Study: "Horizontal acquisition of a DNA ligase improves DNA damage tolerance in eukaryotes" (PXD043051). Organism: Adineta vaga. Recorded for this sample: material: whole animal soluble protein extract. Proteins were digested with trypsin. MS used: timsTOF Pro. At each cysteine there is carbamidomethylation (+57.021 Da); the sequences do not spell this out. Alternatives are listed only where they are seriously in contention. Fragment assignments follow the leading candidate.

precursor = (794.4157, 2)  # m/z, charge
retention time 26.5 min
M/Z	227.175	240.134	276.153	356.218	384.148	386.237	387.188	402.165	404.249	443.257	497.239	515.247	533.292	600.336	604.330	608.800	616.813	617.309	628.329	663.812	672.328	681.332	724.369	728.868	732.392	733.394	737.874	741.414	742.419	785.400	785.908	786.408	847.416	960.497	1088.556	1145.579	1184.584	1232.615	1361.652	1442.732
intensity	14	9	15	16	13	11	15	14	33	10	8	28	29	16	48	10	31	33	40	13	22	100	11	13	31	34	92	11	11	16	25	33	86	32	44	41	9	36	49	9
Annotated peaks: nothing assigned
Best candidate: no peptide assigned